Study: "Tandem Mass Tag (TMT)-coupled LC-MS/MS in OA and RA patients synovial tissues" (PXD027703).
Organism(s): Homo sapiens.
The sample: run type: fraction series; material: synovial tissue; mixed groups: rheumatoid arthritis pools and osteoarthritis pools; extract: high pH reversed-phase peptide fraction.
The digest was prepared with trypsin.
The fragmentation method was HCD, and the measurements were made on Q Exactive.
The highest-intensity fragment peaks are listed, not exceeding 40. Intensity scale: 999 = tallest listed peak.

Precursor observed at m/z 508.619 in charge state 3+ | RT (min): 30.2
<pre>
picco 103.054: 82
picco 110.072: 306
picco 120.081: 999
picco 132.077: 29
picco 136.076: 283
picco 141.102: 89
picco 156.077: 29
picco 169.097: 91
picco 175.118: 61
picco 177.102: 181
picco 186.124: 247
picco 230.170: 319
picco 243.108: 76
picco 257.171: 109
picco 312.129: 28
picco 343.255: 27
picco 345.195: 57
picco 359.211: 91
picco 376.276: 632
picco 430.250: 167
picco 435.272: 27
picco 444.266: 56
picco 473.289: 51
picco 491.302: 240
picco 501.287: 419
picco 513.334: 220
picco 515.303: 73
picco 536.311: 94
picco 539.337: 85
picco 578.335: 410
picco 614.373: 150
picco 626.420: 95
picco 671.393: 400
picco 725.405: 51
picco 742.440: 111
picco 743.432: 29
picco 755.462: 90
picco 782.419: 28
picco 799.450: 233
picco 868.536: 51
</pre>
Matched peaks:
y1 +K(tmt)	376.276
y2 +D	491.302
y3 +S	578.335
y4 +F	725.405
y5 +G	782.419
b1 +(tmt)-E	359.211
b2 +A	430.250
b3 +A	501.287
b4 +L	614.373
b5 +G	671.393
b7 +AG	799.450
a3	473.289
F immonium	120.081
cleaved tag	230.170
Peptide: (tmt)-EAALGAGFSDK(tmt)
Est. probability: 0.99
Alternative assignments: -
Calculated monoisotopic mass: 1522.8397 Da
Matched intensity: 61%
Cleavages seen: 10 of 10
Protein match: Trifunctional enzyme subunit beta, mitochondrial (HADHB, P55084)
Measured neutral mass: 1522.835 Da
Stretches of unproven order: none